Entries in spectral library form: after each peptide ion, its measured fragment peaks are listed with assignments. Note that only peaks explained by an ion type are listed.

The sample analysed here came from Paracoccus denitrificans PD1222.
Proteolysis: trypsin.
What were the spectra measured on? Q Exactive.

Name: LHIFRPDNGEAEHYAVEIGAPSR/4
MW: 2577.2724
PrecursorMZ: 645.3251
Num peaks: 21
223.156 25 a2
251.151 100 b2
342.177 8 y3-NH3
359.204 18 y3
364.234 23 b3
430.239 12 y4
487.263 82 y5
506.247 25 b13^3
584.284 16 b15^3
584.618 28 b15^3 M+1
600.349 52 y6
625.817 7 b11^2
729.390 56 y7
758.870 15 b13^2
776.721 8 y21^3
828.458 46 y8
899.501 51 y9
925.457 23 b16^2
1045.547 21 y10-NH3
1062.562 21 y10
1379.672 13 b12
ID confidence: firm

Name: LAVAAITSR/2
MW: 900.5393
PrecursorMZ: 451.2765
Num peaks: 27
72.082 68 immonium V
74.061 8 immonium T
86.097 100 immonium L/I
112.087 3 immonium R-NH3
143.118 19 int(AV-CO)
157.134 45 a2
158.093 3 y1-NH3
171.113 21 int(AV)
175.119 30 y1
185.129 68 b2
187.144 62 int(IT-CO)
197.129 2 int(IT-H2O)
215.139 8 int(IT)
242.150 8 int(AVA)
256.166 3 int(AAI)
262.152 1 y2
284.197 13 b3
327.238 1 a4
346.172 5 y3-NH3
355.234 3 b4
363.200 11 y3
426.271 1 b5
476.284 17 y4
547.320 37 y5
618.357 55 y6
717.426 30 y7
788.466 13 y8
ID confidence: firm